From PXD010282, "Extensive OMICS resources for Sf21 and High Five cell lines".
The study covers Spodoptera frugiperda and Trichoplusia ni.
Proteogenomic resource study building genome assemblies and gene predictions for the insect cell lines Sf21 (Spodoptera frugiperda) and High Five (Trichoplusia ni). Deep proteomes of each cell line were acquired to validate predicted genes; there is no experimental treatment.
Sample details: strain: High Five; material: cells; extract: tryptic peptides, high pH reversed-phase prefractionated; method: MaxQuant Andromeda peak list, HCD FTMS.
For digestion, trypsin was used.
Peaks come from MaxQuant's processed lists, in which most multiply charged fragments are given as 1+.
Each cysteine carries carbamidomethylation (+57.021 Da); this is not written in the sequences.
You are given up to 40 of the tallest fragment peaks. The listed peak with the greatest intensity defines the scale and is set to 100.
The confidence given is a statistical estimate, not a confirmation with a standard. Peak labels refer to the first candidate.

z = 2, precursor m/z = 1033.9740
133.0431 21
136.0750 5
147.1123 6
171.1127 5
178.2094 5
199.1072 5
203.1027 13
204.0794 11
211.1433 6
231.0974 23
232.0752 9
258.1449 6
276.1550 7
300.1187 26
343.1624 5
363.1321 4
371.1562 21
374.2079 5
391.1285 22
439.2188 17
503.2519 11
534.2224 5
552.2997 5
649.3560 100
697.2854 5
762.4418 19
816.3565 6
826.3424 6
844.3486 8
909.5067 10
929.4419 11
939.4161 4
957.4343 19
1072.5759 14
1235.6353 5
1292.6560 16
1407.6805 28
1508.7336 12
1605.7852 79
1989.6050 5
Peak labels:
147.1123 → y1
276.1550 → y2
439.2188 → y3
552.2997 → y4
649.3560 → y5
762.4418 → y6
909.5067 → y7
1072.5759 → y8
1235.6353 → y9
1292.6560 → y10
1407.6805 → y11
1508.7336 → y12
1605.7852 → y13
231.0974 → b2
391.1285 → b3
258.1449 → y2-H2O
203.1027 → a2
363.1321 → a3
171.1127 → PT-CO internal
199.1072 → PT internal
204.0794 → CA-CO internal
211.1433 → LP internal
232.0752 → CA internal
371.1562 → PTN[Deamidated]G internal
374.2079 → PLY internal
503.2519 → PLYE internal
534.2224 → PTN[Deamidated]GY internal
697.2854 → PTN[Deamidated]GYY internal
133.0431 → immonium C(cam)
136.0750 → immonium Y
Possible identities: {"TECAPTN[Deamidated]GYYFLPLYEK": "99%"}
Modifications: deamidation on N7
Molecular formula: C96H135N19O30S
Theoretical neutral mass: 2065.9343 Da
Mass error: -0.4 ppm
Share of listed intensity explained: 84%
Bonds covered: 15 of 16
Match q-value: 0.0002
Order not shown by the fragments: T1-E2